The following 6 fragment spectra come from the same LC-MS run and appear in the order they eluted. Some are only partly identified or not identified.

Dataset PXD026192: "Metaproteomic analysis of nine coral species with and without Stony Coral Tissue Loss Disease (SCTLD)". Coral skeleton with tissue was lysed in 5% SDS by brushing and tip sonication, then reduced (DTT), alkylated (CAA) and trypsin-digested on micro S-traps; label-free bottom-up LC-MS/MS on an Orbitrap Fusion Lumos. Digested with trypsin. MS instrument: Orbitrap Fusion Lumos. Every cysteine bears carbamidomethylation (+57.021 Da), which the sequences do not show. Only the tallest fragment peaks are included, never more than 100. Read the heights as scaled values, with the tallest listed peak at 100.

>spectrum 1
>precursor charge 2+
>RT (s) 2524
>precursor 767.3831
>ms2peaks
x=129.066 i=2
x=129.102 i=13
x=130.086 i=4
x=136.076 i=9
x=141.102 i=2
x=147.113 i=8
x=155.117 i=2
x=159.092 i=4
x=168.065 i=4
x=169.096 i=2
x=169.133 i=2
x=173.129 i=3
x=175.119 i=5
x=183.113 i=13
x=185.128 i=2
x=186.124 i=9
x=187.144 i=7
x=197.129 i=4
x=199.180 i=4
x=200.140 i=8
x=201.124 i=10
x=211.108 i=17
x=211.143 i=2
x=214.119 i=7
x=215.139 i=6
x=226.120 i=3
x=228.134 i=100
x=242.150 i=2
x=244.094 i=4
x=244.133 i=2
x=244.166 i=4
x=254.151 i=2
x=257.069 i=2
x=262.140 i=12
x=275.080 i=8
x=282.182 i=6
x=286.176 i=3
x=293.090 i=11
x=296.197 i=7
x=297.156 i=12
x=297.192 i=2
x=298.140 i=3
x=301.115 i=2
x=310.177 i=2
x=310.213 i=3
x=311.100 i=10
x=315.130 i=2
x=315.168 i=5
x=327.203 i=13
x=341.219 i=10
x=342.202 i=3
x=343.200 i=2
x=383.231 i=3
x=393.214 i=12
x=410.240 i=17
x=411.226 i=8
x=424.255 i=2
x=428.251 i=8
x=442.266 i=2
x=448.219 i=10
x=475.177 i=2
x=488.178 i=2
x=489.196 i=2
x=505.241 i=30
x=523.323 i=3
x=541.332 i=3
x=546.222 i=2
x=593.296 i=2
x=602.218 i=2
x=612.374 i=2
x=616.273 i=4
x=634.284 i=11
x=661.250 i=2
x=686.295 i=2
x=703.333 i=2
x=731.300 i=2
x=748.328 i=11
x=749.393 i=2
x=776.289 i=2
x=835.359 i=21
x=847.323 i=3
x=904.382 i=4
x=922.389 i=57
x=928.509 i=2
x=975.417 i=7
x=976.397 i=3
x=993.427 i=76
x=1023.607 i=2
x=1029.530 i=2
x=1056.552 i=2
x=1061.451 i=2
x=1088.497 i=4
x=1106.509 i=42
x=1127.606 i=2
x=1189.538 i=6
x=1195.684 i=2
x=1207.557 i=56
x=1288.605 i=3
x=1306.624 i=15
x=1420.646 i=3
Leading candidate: LNVTLATDAEGWDK as its M+1 isotope [99%]
Modifications: none | Intensity explained: 37%
Peak labels: {"y1": 147.113, "y2": 262.140, "y3": 448.219, "y4": 505.241, "y5": 634.284, "b2": 228.134, "b3": 327.203, "b4": 428.251, "b5": 541.332, "b6": 612.374, "y1-18": 129.102, "y1-17": 130.086, "y2-18": 244.133, "y5-18": 616.273, "y10-17": 1088.497, "y11-17": 1189.538, "y12-17": 1288.605, "b2-17": 211.108, "b3-17": 310.177, "b4-18": 410.240, "b4-17": 411.226, "b5-18": 523.323, "a2": 200.140, "int. TLA": 286.176, "int. NVT-18": 297.156, "int. NVT": 315.168, "int. EGWD": 488.178, "imm(W)": 159.092}

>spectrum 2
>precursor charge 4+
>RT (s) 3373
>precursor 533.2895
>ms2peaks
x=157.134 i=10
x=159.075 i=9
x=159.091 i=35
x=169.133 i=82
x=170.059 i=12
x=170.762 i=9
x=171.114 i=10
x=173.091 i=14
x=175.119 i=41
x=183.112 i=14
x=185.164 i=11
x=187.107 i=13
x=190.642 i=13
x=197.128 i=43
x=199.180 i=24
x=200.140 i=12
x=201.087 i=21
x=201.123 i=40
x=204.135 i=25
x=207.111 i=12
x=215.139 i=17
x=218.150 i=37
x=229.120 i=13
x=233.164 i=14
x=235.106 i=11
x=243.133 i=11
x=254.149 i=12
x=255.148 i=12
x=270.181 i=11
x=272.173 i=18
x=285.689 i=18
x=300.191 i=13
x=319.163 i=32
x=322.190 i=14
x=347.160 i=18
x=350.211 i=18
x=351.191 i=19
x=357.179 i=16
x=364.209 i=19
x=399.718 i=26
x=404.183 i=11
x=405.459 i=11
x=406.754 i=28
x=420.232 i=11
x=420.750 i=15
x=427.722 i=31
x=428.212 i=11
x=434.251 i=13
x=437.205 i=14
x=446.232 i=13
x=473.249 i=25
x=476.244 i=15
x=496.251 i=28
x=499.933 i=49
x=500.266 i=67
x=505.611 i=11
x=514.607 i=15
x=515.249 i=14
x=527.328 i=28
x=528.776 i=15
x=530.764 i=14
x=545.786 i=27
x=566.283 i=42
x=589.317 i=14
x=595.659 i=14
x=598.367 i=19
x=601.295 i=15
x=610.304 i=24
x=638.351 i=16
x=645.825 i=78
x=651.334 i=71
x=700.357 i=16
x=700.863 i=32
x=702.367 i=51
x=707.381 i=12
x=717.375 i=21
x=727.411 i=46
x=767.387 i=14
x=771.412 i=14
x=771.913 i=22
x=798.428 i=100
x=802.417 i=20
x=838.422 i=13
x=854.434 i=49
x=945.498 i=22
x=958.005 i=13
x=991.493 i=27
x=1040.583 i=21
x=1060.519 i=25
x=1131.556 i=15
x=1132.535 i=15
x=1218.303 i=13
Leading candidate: no reliable match

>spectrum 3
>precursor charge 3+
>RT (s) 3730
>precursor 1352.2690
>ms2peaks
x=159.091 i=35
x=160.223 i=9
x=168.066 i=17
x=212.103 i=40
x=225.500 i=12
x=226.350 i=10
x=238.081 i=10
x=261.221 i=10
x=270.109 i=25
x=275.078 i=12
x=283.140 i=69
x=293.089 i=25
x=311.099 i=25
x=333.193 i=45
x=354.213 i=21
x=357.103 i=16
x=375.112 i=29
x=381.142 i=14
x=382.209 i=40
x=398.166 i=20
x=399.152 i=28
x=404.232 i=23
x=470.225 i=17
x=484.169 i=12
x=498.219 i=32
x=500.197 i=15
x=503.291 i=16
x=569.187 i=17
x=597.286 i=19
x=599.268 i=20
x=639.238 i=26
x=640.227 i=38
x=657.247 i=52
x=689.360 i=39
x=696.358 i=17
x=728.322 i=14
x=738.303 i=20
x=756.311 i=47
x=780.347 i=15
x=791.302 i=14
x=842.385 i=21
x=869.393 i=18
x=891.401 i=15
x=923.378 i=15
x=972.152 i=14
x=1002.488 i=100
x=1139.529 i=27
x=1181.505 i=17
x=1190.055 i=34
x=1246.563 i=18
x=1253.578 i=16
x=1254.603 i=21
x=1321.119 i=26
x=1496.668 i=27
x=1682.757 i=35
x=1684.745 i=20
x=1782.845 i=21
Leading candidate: N[+0.9840]GSDPNAVINNGMDFEP[+15.9949]GDEVVVWNENHPTNGDVAWK [20%]; alternatively N[+0.9840]GSDPNAVINNGM[+15.9949]DFEPGDEVVVWNENHPTNGDVAWK [20%]; alternatively N[+0.9840]GSDPNAVINNGMDFEPGDEVVVWNENH[+15.9949]PTNGDVAWK [10%]; alternatively none of these [50%]
Localization is not certain.
Peak labels for the first candidate: {"y2": 333.193, "y3": 404.232, "y4": 503.291, "y21^2": 1190.055, "b4": 375.112, "b7": 657.247, "b8": 756.311, "b9": 869.393, "b4-18": 357.103, "b6-17": 569.187, "b7-18": 639.238, "b7-17": 640.227, "b8-18": 738.303, "a8": 728.322, "int. PNA": 283.140, "int. PNAV": 382.209, "int. DPNA": 398.166, "imm(W)": 159.091}

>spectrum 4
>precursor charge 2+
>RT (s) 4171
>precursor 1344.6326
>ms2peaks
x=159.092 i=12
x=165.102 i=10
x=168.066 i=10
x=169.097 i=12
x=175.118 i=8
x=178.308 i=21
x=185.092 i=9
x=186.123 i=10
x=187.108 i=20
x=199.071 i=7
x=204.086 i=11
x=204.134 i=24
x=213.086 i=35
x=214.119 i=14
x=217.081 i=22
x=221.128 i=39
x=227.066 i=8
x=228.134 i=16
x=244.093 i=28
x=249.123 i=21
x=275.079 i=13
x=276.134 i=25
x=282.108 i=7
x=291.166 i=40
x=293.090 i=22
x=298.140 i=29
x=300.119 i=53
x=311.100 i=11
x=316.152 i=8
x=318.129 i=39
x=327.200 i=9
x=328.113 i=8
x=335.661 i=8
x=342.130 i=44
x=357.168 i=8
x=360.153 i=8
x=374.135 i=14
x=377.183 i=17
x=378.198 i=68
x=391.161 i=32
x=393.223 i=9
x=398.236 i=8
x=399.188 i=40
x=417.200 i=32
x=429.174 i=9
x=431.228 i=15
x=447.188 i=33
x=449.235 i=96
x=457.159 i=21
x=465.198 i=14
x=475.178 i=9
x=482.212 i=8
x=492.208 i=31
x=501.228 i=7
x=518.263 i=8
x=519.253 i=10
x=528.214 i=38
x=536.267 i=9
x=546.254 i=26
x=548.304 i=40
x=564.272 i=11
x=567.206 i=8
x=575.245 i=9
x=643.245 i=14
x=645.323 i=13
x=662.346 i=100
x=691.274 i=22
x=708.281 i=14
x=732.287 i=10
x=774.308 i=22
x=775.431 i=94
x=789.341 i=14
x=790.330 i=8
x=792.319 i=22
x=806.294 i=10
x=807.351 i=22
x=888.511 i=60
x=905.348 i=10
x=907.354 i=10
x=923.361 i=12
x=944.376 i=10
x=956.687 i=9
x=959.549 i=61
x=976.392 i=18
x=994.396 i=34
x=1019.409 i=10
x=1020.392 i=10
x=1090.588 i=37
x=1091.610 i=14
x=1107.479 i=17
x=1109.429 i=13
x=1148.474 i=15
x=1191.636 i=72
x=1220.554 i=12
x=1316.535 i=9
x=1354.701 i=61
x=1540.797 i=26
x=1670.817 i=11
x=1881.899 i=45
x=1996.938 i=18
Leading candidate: VSEVFQDPDHWHSMAIMNIASSGK as its M+2 isotope [70%]; alternatively none of these [30%]
Peak labels: {"y2": 204.134, "y3": 291.166, "y4": 378.198, "y5": 449.235, "b2": 187.108, "b3": 316.152, "y2-18": 186.123, "y5-18": 431.228, "b2-18": 169.097, "b3-18": 298.140, "imm(W)": 159.092}

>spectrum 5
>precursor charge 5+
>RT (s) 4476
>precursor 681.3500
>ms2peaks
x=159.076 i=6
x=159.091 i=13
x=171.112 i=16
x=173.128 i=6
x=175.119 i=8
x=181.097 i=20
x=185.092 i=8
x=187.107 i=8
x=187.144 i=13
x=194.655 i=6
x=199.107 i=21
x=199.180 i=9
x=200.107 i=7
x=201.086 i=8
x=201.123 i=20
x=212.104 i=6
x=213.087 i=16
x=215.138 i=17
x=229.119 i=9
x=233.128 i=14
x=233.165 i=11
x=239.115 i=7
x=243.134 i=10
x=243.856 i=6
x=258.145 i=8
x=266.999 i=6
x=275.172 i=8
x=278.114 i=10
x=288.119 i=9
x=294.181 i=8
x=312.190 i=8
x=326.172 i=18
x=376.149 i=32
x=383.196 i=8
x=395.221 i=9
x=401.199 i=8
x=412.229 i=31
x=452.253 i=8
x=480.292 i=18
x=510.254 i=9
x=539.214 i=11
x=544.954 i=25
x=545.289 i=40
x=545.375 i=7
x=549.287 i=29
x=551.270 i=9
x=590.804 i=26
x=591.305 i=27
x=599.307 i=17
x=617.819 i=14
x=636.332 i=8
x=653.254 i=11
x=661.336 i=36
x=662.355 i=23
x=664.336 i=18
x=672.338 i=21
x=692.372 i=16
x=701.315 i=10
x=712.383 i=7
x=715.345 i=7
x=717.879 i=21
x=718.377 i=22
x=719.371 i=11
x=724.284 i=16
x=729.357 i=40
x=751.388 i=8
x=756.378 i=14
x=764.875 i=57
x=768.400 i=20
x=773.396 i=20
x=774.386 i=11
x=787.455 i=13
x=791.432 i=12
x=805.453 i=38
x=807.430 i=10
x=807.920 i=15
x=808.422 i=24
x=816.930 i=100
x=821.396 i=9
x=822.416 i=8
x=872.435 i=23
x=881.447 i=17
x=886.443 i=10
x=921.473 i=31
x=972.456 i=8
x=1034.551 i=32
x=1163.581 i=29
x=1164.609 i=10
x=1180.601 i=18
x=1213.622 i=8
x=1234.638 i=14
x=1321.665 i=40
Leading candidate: KHTLPDLPYDYDALQPTISAEIMQLHHQK [99%]
Modifications: none | Intensity explained: 66% | Specificity: one end was not made by the enzyme
Peak labels: {"y2": 275.172, "y3": 412.229, "y4": 549.287, "y7": 921.473, "y8": 1034.551, "y10": 1234.638, "y10^2": 617.819, "y11": 1321.665, "y11^2": 661.336, "y12^2": 717.879, "y13^2": 768.400, "y14^2": 816.930, "y14^3": 544.954, "b4": 480.292, "b6": 692.372, "b7": 805.453, "b10": 1180.601, "b10^2": 590.804, "b11^2": 672.338, "y2-17": 258.145, "y6-17": 773.396, "y14-18^2": 807.920, "y14-17^2": 808.422, "y15-17^2": 872.435, "b7-18": 787.455, "int. SA": 159.076, "int. PT-28": 171.112, "int. IS-28": 173.128, "int. PT-18": 181.097, "int. PD-28": 185.092, "int. TL-28": 187.144, "int. PT": 199.107, "int. AE": 201.086, "int. IS": 201.123, "int. PD": 213.087, "int. TL": 215.138, "int. DL": 229.119, "int. HT": 239.115, "int. EI": 243.134, "int. SAE": 288.119, "int. TLP-18": 294.181, "int. TLP": 312.190, "int. LPD": 326.172, "int. PYD": 376.149, "int. PYDY": 539.214, "int. PTISAE": 599.307, "int. PDLPYD": 701.315, "y14^3+i": 545.289, "b10^2+i": 591.305, "y12^2+i": 718.377}

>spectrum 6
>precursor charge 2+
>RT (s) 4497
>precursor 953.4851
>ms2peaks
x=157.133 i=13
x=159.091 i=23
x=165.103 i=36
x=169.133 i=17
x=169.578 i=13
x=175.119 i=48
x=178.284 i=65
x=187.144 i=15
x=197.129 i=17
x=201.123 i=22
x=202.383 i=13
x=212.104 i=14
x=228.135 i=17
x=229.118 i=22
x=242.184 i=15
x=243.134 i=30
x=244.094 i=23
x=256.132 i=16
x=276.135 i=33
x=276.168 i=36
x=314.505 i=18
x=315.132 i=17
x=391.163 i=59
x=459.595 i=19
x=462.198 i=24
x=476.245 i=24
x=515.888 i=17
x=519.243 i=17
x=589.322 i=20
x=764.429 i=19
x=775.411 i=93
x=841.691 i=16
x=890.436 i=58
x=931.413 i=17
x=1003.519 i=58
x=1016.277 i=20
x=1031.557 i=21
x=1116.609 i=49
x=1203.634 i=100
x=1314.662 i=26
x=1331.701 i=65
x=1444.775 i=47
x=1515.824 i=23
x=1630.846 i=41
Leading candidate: FQDALQSLLDWLAE[+14.0157]SR [55%]; alternatively none of these [45%]
Peak labels: {"y1": 175.119, "y4": 476.245, "y5": 589.322, "y6": 775.411, "y7": 890.436, "y8": 1003.519, "y9": 1116.609, "y10": 1203.634, "y11": 1331.701, "y12": 1444.775, "y13": 1515.824, "y14": 1630.846, "b2": 276.135, "b3": 391.163, "b4": 462.198, "y11-17": 1314.662, "int. SL": 201.123, "int. LD": 229.118, "int. QD": 244.094, "int. QDA": 315.132, "imm(W)": 159.091}